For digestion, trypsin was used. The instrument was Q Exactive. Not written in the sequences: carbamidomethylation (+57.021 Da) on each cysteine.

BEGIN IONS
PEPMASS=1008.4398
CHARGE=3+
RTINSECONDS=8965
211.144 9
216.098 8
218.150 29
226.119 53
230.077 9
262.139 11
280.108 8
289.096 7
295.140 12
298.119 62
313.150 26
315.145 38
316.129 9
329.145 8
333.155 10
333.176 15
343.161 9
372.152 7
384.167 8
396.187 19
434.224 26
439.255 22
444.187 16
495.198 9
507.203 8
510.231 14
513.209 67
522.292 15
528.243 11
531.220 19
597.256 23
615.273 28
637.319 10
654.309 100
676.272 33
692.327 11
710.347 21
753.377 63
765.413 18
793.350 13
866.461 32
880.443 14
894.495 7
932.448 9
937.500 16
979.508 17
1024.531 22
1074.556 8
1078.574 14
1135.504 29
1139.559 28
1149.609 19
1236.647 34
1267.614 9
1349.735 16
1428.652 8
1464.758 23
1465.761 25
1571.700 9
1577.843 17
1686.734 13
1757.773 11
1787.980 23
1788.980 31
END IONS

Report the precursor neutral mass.
3022.298 Da. Working: subtract the proton mass 1.00728 from the m/z, then multiply by 3.

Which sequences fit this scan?
1. (ac)-SWQSYVDNLMADGSCQDSAIVGYTDAK | 99%

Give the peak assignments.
{"int. QS": 216.098, "y2": 218.150, "int. DN": 230.077, "int. CQ": 289.096, "b2-H2O": 298.119, "int. WQ": 315.145, "b2": 316.129, "int. VDN": 329.145, "y3": 333.176, "int. DNL": 343.161, "y4": 434.224, "b3": 444.187, "b4-H2O": 513.209, "b4": 531.220, "y6": 654.309, "b5-H2O": 676.272, "y7": 753.377, "b6": 793.350, "y8": 866.461, "y9": 937.500, "y10": 1024.531, "b9": 1135.504, "y11": 1139.559, "y12": 1267.614, "y15": 1571.700, "y16": 1686.734, "y17": 1757.773}